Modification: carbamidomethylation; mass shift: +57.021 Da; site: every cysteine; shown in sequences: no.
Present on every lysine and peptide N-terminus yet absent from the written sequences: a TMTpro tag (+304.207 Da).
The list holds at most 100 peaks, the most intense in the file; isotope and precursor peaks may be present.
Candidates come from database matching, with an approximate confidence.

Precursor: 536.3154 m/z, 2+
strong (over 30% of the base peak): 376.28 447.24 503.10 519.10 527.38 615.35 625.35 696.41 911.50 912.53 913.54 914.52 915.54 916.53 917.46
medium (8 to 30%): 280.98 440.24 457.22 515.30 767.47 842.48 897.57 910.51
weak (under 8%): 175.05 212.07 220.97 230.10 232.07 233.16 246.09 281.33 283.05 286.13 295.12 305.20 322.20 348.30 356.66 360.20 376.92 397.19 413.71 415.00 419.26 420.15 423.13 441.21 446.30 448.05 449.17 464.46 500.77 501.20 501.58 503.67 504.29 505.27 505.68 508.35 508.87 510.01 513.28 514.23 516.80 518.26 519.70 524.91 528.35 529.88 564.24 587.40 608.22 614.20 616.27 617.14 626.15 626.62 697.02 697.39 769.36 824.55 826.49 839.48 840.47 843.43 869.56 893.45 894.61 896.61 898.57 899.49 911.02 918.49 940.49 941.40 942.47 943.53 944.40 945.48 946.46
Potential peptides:
#1 AAPAPGGAR	confident, 99%
PTMs: only the fixed ones
Calculated monoisotopic mass: 1070.6157 Da
Bonds covered: 5 of 8
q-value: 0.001
Species: Streptomyces formicae
Specificity: one end was not made by the enzyme
Order taken from the database: P3-A4, P5-G7
Fragment matches: 175.05 is y1; 348.30 is a1; 376.28 is b1; 419.26 is a2; 440.24 is y5-NH3; 441.21 is y5-NH3 isotope; 447.24 is b2; 448.05 is b2 isotope; 457.22 is y5; 527.38 is parent-H2O++; 587.40 is a4; 615.35 is b4; 616.27 is b4 isotope; 625.35 is y7; 696.41 is y8; 826.49 is b7; 897.57 is b8; 898.57 is b8 isotope

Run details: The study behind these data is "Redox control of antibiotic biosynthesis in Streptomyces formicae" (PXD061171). This one is from Streptomyces formicae. Proteins were digested with trypsin. MS/MS on Orbitrap Eclipse, fragmentation by CID. The fragment scans are low resolution (about ±0.5 m/z).